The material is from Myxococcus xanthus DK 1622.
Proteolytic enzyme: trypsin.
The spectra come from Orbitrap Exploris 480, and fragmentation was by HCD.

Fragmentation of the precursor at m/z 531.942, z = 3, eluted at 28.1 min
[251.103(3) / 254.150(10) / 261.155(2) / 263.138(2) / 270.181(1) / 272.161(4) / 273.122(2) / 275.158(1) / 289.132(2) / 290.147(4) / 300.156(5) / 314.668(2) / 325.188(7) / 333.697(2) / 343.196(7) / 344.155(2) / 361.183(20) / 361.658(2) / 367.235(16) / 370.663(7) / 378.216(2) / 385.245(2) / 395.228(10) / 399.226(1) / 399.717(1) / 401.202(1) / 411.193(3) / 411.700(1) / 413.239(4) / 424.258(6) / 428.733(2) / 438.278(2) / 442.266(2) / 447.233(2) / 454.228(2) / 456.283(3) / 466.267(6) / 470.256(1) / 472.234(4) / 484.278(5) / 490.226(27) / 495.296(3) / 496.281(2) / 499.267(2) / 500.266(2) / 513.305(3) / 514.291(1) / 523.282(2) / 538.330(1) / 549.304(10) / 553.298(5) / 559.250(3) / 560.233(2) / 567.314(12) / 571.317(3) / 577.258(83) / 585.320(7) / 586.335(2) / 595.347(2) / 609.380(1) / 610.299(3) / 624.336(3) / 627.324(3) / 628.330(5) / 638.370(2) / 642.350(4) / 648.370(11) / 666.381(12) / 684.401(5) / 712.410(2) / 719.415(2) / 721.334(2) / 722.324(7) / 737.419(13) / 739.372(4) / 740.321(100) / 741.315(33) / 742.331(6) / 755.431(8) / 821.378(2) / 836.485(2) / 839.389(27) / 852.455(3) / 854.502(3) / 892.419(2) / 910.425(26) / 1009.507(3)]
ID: ELGIATVAVYSEADR [near certain]
Chemical formula: C69H112N18O25
Intensity explained: 69%
Bonds covered: 11 of 14
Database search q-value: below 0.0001
Protein match: Propionyl-CoA carboxylase, alpha subunit (pccA, Q1DDA2)
Position in protein: 25-39
Organism: Myxococcus xanthus
Annotation: 251.103 int YS; 263.138 int VY; 270.181 int VAV; 272.161 a3; 273.122 y2-NH3; 289.132 y5(2+); 290.147 y2; 300.156 b3; 343.196 int GIAT; 344.155 y3-NH3; 361.183 y3; 361.658 y6-H2O(2+); 370.663 y6(2+); 385.245 a4; 395.228 b4-H2O; 411.193 y7-H2O(2+); 413.239 b4; 456.283 a5; 466.267 b5-H2O; 484.278 b5; 490.226 y4; 559.250 y5-H2O; 560.233 y5-NH3; 567.314 b6-H2O; 577.258 y5; 585.320 b6; 666.381 b7-H2O; 684.401 b7; 737.419 b8-H2O; 740.321 y6; 755.431 b8; 821.378 y7-H2O; 836.485 b9-H2O; 839.389 y7; 854.502 b9; 892.419 y8-H2O; 910.425 y8; 1009.507 y9
Apparently also in the isolation window: QRVDQLLQYWGGK, charge 3, m/z 530.95; its peaks: 261.155 y3; 447.233 y4; 499.267 b4; 610.299 y5; 627.324 b5